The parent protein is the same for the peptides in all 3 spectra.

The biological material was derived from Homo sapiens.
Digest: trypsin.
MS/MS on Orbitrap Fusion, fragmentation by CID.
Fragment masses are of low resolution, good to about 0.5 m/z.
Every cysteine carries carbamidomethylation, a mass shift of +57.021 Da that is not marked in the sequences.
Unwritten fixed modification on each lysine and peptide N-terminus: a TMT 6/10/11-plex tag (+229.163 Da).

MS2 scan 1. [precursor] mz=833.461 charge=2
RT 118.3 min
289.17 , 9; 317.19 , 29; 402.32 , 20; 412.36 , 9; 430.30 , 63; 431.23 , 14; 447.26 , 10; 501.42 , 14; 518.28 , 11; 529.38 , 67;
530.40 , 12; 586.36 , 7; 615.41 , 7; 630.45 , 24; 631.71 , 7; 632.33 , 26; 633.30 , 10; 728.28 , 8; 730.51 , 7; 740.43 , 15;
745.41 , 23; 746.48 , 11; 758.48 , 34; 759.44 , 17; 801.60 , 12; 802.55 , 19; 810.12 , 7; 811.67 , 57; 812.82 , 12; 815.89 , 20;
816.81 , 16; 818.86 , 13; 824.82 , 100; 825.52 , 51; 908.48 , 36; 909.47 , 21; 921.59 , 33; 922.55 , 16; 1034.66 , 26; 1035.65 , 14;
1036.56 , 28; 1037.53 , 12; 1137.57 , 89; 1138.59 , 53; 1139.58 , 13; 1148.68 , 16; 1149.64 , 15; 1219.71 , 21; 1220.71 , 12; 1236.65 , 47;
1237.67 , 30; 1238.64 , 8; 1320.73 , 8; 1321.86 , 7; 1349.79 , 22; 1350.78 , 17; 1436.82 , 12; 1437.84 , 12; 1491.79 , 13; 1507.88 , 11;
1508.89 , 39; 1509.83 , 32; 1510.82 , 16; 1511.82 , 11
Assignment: SLVTQYLNATGNR (very high, 99%)
Peak identities:
289.17 , 9 (y2); 317.19 , 29 (b1); 402.32 , 20 (a2); 412.36 , 9 (b2-H2O); 430.30 , 63 (b2); 431.23 , 14 (b2 13C); 447.26 , 10 (y4); 501.42 , 14 (a3); 518.28 , 11 (y5); 529.38 , 67 (b3);
530.40 , 12 (b3 13C); 586.36 , 7 (unassigned); 615.41 , 7 (y6-NH3); 630.45 , 24 (b4); 631.71 , 7 (unassigned); 632.33 , 26 (y6); 633.30 , 10 (y6 13C); 728.28 , 8 (y7-NH3); 730.51 , 7 (a5); 740.43 , 15 (b5-H2O);
745.41 , 23 (y7); 746.48 , 11 (y7 13C); 758.48 , 34 (b5); 759.44 , 17 (b5 13C); 801.60 , 12 (unassigned); 802.55 , 19 (unassigned); 810.12 , 7 (unassigned); 811.67 , 57 (unassigned); 812.82 , 12 (unassigned); 815.89 , 20 (unassigned);
816.81 , 16 (unassigned); 818.86 , 13 (unassigned); 824.82 , 100 (precursor-H2O²⁺); 825.52 , 51 (unassigned); 908.48 , 36 (y8); 909.47 , 21 (y8 13C); 921.59 , 33 (b6); 922.55 , 16 (b6 13C); 1034.66 , 26 (b7); 1035.65 , 14 (b7 13C);
1036.56 , 28 (y9); 1037.53 , 12 (y9 13C); 1137.57 , 89 (y10); 1138.59 , 53 (y10 13C); 1139.58 , 13 (unassigned); 1148.68 , 16 (b8); 1149.64 , 15 (unassigned); 1219.71 , 21 (b9); 1220.71 , 12 (b9 13C); 1236.65 , 47 (y11);
1237.67 , 30 (y11 13C); 1238.64 , 8 (unassigned); 1320.73 , 8 (b10); 1321.86 , 7 (b10 13C); 1349.79 , 22 (y12); 1350.78 , 17 (y12 13C); 1436.82 , 12 (unassigned); 1437.84 , 12 (unassigned); 1491.79 , 13 (b12); 1507.88 , 11 (unassigned);
1508.89 , 39 (unassigned); 1509.83 , 32 (unassigned); 1510.82 , 16 (unassigned); 1511.82 , 11 (unassigned)

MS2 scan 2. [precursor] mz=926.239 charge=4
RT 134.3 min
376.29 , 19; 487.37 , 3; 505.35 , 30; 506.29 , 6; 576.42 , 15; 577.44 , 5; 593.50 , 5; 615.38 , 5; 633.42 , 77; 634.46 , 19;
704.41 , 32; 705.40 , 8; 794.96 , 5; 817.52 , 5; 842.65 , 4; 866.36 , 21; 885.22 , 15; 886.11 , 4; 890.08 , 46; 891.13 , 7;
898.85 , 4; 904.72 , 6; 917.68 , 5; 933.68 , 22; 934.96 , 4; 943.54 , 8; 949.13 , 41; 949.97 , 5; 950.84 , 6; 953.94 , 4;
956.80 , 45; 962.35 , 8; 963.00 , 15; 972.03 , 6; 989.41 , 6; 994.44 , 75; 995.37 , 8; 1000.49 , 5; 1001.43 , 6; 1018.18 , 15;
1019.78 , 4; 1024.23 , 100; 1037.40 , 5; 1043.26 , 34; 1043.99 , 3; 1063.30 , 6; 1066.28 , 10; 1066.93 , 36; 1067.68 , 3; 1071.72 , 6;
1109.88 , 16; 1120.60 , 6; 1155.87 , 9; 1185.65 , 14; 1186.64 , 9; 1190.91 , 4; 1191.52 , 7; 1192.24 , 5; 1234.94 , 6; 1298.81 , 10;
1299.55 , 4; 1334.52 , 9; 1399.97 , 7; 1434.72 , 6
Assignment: EVELNELEPEKQPMNAASGAAMSLAGAEK (very high, 99%)
Peak identities:
376.29 , 19 (y1); 487.37 , 3 (y2-H2O); 505.35 , 30 (y2); 506.29 , 6 (y2 13C); 576.42 , 15 (y3); 577.44 , 5 (y3 13C); 593.50 , 5 (unassigned); 615.38 , 5 (y4-H2O); 633.42 , 77 (y4); 634.46 , 19 (y4 13C);
704.41 , 32 (y5); 705.40 , 8 (y5 13C); 794.96 , 5 (unassigned); 817.52 , 5 (y6); 842.65 , 4 (unassigned); 866.36 , 21 (unassigned); 885.22 , 15 (b11²⁺); 886.11 , 4 (unassigned); 890.08 , 46 (unassigned); 891.13 , 7 (unassigned);
898.85 , 4 (unassigned); 904.72 , 6 (unassigned); 917.68 , 5 (unassigned); 933.68 , 22 (unassigned); 934.96 , 4 (unassigned); 943.54 , 8 (b6); 949.13 , 41 (b12²⁺); 949.97 , 5 (unassigned); 950.84 , 6 (unassigned); 953.94 , 4 (unassigned);
956.80 , 45 (unassigned); 962.35 , 8 (unassigned); 963.00 , 15 (unassigned); 972.03 , 6 (unassigned); 989.41 , 6 (unassigned); 994.44 , 75 (unassigned); 995.37 , 8 (unassigned); 1000.49 , 5 (unassigned); 1001.43 , 6 (unassigned); 1018.18 , 15 (unassigned);
1019.78 , 4 (unassigned); 1024.23 , 100 (unassigned); 1037.40 , 5 (unassigned); 1043.26 , 34 (unassigned); 1043.99 , 3 (unassigned); 1063.30 , 6 (b14²⁺); 1066.28 , 10 (unassigned); 1066.93 , 36 (unassigned); 1067.68 , 3 (unassigned); 1071.72 , 6 (unassigned);
1109.88 , 16 (unassigned); 1120.60 , 6 (unassigned); 1155.87 , 9 (b16²⁺); 1185.65 , 14 (b8); 1186.64 , 9 (b8 13C); 1190.91 , 4 (unassigned); 1191.52 , 7 (unassigned); 1192.24 , 5 (unassigned); 1234.94 , 6 (unassigned); 1298.81 , 10 (b20²⁺);
1299.55 , 4 (unassigned); 1334.52 , 9 (b21²⁺); 1399.97 , 7 (b22²⁺); 1434.72 , 6 (unassigned)

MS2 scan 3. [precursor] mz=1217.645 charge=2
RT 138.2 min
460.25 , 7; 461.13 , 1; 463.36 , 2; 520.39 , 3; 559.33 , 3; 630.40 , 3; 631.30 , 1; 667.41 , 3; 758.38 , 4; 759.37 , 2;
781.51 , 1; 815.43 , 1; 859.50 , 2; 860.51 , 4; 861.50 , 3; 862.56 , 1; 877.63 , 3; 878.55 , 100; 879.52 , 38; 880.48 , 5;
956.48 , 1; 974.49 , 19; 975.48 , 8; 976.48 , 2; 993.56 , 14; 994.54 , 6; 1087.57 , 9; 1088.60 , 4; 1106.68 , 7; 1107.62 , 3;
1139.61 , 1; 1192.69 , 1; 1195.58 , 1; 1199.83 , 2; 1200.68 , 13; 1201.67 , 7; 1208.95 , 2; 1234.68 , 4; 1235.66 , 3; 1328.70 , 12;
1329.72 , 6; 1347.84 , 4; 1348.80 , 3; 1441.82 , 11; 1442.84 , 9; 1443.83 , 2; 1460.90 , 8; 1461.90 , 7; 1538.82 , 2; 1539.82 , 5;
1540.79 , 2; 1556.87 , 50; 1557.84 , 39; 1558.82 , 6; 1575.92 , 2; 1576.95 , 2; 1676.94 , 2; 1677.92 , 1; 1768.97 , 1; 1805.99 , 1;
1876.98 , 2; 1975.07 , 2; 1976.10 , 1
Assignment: DDVAQTDLLQIDPNFGSK (very high, 99%)
Peak identities:
460.25 , 7 (b2); 461.13 , 1 (b2 13C); 463.36 , 2 (y2); 520.39 , 3 (y3); 559.33 , 3 (b3); 630.40 , 3 (b4); 631.30 , 1 (b4 13C); 667.41 , 3 (y4); 758.38 , 4 (b5); 759.37 , 2 (b5 13C);
781.51 , 1 (y5); 815.43 , 1 (unassigned); 859.50 , 2 (b6); 860.51 , 4 (y6-H2O); 861.50 , 3 (unassigned); 862.56 , 1 (unassigned); 877.63 , 3 (unassigned); 878.55 , 100 (y6); 879.52 , 38 (y6 13C); 880.48 , 5 (unassigned);
956.48 , 1 (b7-H2O); 974.49 , 19 (b7); 975.48 , 8 (b7 13C); 976.48 , 2 (unassigned); 993.56 , 14 (y7); 994.54 , 6 (y7 13C); 1087.57 , 9 (b8); 1088.60 , 4 (unassigned); 1106.68 , 7 (y8); 1107.62 , 3 (y8 13C);
1139.61 , 1 (unassigned); 1192.69 , 1 (unassigned); 1195.58 , 1 (unassigned); 1199.83 , 2 (unassigned); 1200.68 , 13 (b9); 1201.67 , 7 (b9 13C); 1208.95 , 2 (unassigned); 1234.68 , 4 (y9); 1235.66 , 3 (y9 13C); 1328.70 , 12 (b10);
1329.72 , 6 (unassigned); 1347.84 , 4 (y10); 1348.80 , 3 (y10 13C); 1441.82 , 11 (b11); 1442.84 , 9 (unassigned); 1443.83 , 2 (unassigned); 1460.90 , 8 (y11); 1461.90 , 7 (y11 13C); 1538.82 , 2 (b12-H2O); 1539.82 , 5 (b12-NH3);
1540.79 , 2 (b12-NH3 13C); 1556.87 , 50 (b12); 1557.84 , 39 (b12 13C); 1558.82 , 6 (unassigned); 1575.92 , 2 (y12); 1576.95 , 2 (y12 13C); 1676.94 , 2 (unassigned); 1677.92 , 1 (unassigned); 1768.97 , 1 (unassigned); 1805.99 , 1 (unassigned);
1876.98 , 2 (unassigned); 1975.07 , 2 (unassigned); 1976.10 , 1 (unassigned)

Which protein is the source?
Amino acid transporter heavy chain SLC3A2 (SLC3A2, P08195).

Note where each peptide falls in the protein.
EVELNELEPEKQPMNAASGAAMSLAGAEK (112-140), DDVAQTDLLQIDPNFGSK (270-287), SLVTQYLNATGNR (417-429).

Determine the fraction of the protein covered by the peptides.
A total of 60 of 630 residues (10%).